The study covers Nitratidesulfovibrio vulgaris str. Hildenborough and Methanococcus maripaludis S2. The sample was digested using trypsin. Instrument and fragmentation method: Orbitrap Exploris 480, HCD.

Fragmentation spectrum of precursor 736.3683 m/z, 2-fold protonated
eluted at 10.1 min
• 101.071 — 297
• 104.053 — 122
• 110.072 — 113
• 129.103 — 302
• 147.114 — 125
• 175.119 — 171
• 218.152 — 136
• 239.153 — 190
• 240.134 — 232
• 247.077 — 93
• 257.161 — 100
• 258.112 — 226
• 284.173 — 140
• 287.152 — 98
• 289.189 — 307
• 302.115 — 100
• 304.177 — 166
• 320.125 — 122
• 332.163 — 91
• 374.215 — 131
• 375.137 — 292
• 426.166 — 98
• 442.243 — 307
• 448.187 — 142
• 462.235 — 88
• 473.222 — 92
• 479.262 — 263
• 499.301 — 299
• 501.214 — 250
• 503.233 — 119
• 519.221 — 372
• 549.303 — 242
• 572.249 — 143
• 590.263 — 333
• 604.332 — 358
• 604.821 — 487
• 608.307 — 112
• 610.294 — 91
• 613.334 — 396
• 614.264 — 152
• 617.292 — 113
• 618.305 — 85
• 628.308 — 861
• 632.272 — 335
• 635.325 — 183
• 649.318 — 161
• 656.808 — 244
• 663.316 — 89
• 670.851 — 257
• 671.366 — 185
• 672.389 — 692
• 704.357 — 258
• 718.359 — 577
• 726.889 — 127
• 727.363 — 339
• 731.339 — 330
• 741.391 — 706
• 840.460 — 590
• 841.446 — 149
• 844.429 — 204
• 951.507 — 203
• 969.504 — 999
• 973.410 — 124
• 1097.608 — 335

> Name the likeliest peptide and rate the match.
MDQKEVIGETGHK
Confidence in the match: near certain, 99%
Runners-up: -

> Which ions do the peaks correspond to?
147.114 is y1+ | 284.173 is y2+ | 442.243 is y4+ | 628.308 is y6+ | 741.391 is y7+ | 840.460 is y8+ | 969.504 is y9+ | 1097.608 is y10+ | 549.303 is y10++ | 613.334 is y11++ | 670.851 is y12++ | 247.077 is b2+ | 375.137 is b3+ | 503.233 is b4+ | 632.272 is b5+ | 731.339 is b6+ | 844.429 is b7+ | 663.316 is b12++ | 129.103 is y1-H2O+ | 610.294 is y6-H2O+ | 604.332 is y11-H2O++ | 604.821 is y11-NH3++ | 614.264 is b5-H2O+ | 727.363 is precursor-H2O++ | 257.161 is internal-QK | 101.071 is imm(Q) | 104.053 is imm(M) | 110.072 is imm(H)

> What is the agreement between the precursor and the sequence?
The error is +5.7 ppm relative to the theoretical m/z of 736.3641.